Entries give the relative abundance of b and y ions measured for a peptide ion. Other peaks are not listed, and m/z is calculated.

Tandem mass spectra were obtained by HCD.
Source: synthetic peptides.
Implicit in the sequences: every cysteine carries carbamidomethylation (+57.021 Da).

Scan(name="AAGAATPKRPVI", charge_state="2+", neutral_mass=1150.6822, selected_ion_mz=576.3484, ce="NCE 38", mz=np.array([132.102,143.081,200.103,271.140,328.223,342.177,355.240,405.763,441.282,443.225,476.801,484.324,505.311,510.801,540.830,612.419,709.472,810.520,824.474,881.557,952.594,1009.615,1080.652]), abundance=np.array([10,240,760,350,50,90,220,120,30,30,60,80,200,20,110,60,1000,330,20,350,50,200,10]), annotation=["y1","b2","b3","b4","y3","b5","y6^2","y7^2","y8^2","b6","y9^2","y4","y10^2","b11^2","y11^2","y5","y6","y7","b9","y8","y9","y10","y11"])

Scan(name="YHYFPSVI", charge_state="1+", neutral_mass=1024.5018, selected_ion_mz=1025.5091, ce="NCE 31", mz=np.array([231.170,301.130,415.255,464.193,562.324,611.261,862.446,894.414]), abundance=np.array([20,650,140,1000,130,200,20,30]), annotation=["y2","b2","y4","b3","y5","b4","y7","b7"])

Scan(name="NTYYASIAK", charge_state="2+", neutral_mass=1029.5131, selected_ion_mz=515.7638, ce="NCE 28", mz=np.array([147.113,216.098,218.150,326.687,331.234,379.161,408.219,418.266,458.742,489.303,652.366,815.430,916.477]), abundance=np.array([80,430,140,10,50,90,40,140,40,390,970,1000,60]), annotation=["y1","b2","y2","y6^2","y3","b3","y7^2","y4","y8^2","y5","y6","y7","y8"])

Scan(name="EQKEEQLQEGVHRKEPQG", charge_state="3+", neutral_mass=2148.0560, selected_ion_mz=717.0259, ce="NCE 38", mz=np.array([204.098,258.108,301.151,426.228,504.273,515.246,558.288,632.823,644.289,689.365,714.389,796.395,817.916,851.448,882.437,885.431,946.485,950.517,1007.538,1136.581,1264.639,1377.723]), abundance=np.array([260,430,1000,70,70,140,70,70,50,110,220,80,80,420,120,60,140,130,480,340,210,70]), annotation=["y2","b2","y3","y7^2","y9^2","b4","y5","y11^2","b5","y12^2","y6","b13^2","y14^2","y7","y15^2","b7","y16^2","y8","y9","y10","y11","y12"])

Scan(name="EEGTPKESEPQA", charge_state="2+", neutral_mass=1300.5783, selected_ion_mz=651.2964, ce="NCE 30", mz=np.array([218.114,259.092,315.166,316.114,417.162,642.309,771.352,858.384,885.431,987.427,1043.500,1084.479]), abundance=np.array([110,170,1000,70,70,240,30,40,430,540,160,30]), annotation=["y2","b2","y3","b3","b4","b6","b7","b8","y8","b9","y10","b10"])

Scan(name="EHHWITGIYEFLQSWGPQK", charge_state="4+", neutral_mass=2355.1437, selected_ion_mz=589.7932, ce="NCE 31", mz=np.array([147.113,267.109,275.171,308.166,352.169,372.224,404.168,415.711,429.246,431.204,472.253,487.746,569.277,590.247,615.325,633.799,702.357,707.333,763.875,804.379,830.416,861.400,943.500,974.484,1090.568,1137.548,1266.590]), abundance=np.array([190,50,30,20,20,250,140,20,750,120,60,520,440,130,410,970,1000,360,70,60,610,180,130,450,20,80,210]), annotation=["y1","b2","y2","y5^2","b5^2","y3","b3","y7^2","y4","b7^2","y8^2","b8^2","b9^2","b4","y5","b10^2","y6","b11^2","b12^2","b6","y7","b7","y8","b8","y9","b9","b10"])

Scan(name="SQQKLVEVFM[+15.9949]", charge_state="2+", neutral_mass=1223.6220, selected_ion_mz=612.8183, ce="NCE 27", mz=np.array([166.053,216.098,313.122,344.156,407.227,412.190,456.761,472.251,541.233,585.336,640.301,684.404,753.385,813.446,881.480,912.515,1009.539,1059.583]), abundance=np.array([780,130,1000,60,40,110,40,40,90,110,30,260,10,260,70,460,120,240]), annotation=["y1","b2","y2","b3","b7^2","y3","b8^2","b4","y4","b5","y5","b6","y6","b7","y7","b8","y8","b9"])

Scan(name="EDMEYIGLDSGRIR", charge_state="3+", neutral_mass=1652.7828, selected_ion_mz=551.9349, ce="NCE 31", mz=np.array([175.119,245.077,288.203,294.682,352.196,376.117,408.738,437.249,493.791,575.322,588.358,639.844,703.385,705.364,762.877,873.490]), abundance=np.array([60,120,10,240,40,40,50,780,650,1000,70,510,30,300,110,50]), annotation=["y1","b2","y2","y5^2","y6^2","b3","y7^2","y8^2","y9^2","y10^2","y5","y11^2","y6","y12^2","y13^2","y8"])